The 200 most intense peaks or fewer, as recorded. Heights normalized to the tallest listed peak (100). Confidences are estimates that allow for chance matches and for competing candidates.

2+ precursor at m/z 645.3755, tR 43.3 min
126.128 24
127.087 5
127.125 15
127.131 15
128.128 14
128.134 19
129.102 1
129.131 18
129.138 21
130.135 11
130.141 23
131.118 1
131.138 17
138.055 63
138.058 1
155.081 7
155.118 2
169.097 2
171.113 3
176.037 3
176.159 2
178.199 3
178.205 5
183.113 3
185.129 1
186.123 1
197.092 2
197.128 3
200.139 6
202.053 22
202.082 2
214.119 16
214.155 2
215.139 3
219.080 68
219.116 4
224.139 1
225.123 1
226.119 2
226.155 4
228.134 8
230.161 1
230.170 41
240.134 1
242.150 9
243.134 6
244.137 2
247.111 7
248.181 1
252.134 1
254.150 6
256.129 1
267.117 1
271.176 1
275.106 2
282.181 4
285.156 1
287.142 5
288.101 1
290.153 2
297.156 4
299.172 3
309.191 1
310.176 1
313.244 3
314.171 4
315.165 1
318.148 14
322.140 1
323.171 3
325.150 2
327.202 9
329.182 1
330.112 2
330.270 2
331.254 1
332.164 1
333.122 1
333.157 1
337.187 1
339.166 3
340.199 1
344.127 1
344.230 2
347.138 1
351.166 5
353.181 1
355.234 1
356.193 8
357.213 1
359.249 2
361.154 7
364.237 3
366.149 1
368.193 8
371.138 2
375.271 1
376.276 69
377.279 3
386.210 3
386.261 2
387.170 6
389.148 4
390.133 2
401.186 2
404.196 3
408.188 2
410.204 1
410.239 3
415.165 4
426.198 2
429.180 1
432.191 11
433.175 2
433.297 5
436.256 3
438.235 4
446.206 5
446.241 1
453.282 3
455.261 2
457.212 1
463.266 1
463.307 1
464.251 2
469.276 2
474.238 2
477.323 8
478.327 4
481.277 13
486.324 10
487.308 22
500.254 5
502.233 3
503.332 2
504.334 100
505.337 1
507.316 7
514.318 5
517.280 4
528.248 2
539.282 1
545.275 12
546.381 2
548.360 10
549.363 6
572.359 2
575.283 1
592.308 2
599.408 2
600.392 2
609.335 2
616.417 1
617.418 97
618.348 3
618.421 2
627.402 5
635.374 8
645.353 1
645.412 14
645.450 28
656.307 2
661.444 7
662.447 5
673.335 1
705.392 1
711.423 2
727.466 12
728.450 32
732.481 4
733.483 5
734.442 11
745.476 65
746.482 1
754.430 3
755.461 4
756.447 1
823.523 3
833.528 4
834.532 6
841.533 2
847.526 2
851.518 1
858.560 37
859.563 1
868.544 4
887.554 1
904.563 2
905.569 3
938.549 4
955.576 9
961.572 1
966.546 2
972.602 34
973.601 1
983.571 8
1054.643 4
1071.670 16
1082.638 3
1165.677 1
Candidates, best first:
1. AM(+15.99)VNLQIQK(+229.16) (99%)
Chemical formula: C53[13C]4H101N14[15N]O16S; Theoretical neutral mass: 1288.7376 Da; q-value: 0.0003; Measured neutral mass: 1288.736 Da; Residues whose order the peaks leave open: A1-M2
Ion assignments: tag reporter at 126.128 | tag reporter at 127.125 | tag reporter at 127.131 | tag reporter at 128.128 | tag reporter at 128.134 | tag reporter at 129.131 | tag reporter at 129.138 | tag reporter at 130.135 | tag reporter at 130.141 | tag reporter at 131.138 | b2-CH4SO at 155.081 | internal VN-CO at 186.123 | internal NL-CO at 200.139 | internal VN at 214.119 | internal LQ-CO at 214.155 | b2 at 219.080 | internal M(+15.99)V-CO at 219.116 | internal NL at 228.134 | intact tag at 230.170 | internal LQ at 242.150 | internal M(+15.99)V at 247.111 | b3-CH4SO at 254.150 | a3 at 290.153 | b3 at 318.148 | internal VNL at 327.202 | internal LQI at 355.234 | internal NLQ at 356.193 | y1-NH3 at 359.249 | internal M(+15.99)VN at 361.154 | b4-CH4SO at 368.193 | y1 at 376.276 | y1 13C at 377.279 | a4 at 404.196 | b4-NH3 at 415.165 | b4 at 432.191 | internal VNLQ at 455.261 | internal NLQI at 469.276 | internal M(+15.99)VNL at 474.238 | b5-CH4SO at 481.277 | y2-H2O at 486.324 | y2-NH3 at 487.308 | y2 at 504.334 | y2 13C at 505.337 | a5 at 517.280 | b5-NH3 at 528.248 | b5 at 545.275 | y3-H2O at 599.408 | y3-NH3 at 600.392 | b6-CH4SO at 609.335 | y3 at 617.418 | y3 13C at 618.421 | b6-NH3 at 656.307 | b6 at 673.335 | y4-H2O at 727.466 | y4-NH3 at 728.450 | y4 at 745.476 | y4 13C at 746.482 | y5-NH3 at 841.533 | y5 at 858.560 | y5 13C at 859.563 | y6-NH3 at 955.576 | y6 at 972.602 | y6 13C at 973.601 | y7-NH3 at 1054.643 | y7 at 1071.670

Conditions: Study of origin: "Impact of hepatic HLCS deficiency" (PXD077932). Organism of origin: Mus musculus. The sample: run type: fraction series; material: liver; genotype: Hlcs floxed; time: 24 h fasted; tmt mix: eGFP-injected control and iCre-injected Hlcs liver knockout; fraction: 14. Proteins were digested with trypsin. Instrument = Orbitrap Fusion Lumos; fragmentation = HCD.